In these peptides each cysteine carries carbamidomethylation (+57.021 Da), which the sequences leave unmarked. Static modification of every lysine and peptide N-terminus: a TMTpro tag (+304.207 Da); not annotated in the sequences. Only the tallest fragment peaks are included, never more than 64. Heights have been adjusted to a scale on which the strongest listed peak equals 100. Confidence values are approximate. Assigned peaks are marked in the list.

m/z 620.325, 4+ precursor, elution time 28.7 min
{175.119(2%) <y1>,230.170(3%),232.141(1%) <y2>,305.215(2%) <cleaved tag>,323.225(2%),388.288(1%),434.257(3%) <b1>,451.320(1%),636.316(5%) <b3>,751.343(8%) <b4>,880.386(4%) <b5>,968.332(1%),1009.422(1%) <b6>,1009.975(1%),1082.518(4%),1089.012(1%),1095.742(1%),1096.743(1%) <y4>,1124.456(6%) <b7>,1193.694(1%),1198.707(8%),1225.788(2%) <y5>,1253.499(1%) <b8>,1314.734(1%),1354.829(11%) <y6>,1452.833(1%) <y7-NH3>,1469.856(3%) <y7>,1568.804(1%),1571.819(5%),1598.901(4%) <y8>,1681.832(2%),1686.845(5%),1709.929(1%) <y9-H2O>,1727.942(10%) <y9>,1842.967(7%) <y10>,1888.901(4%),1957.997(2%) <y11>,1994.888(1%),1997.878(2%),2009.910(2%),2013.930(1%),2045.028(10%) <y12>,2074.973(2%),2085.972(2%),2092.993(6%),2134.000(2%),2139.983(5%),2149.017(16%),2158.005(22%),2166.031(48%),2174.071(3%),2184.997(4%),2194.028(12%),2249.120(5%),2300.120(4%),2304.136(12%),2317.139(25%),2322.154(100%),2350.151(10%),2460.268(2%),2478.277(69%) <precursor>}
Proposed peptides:
#1 ESDDEEDEEKKGR: 99%
Chemical formula: C84[13C]21H171N21[15N]6O40 | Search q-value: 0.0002 | Protein's organism: Rattus norvegicus | Observed mass: 2477.271 Da | Order not shown by the fragments: none

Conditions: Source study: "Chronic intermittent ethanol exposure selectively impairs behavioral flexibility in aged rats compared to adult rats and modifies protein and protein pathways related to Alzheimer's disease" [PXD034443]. Organism of origin: Rattus norvegicus. Conditions of this sample: material: hippocampus; time: young adult (8 weeks old at start); tmt mix: ethanol gavage and water gavage rats; fraction: 10. Digest: trypsin. Instrument for these spectra: Q Exactive HF.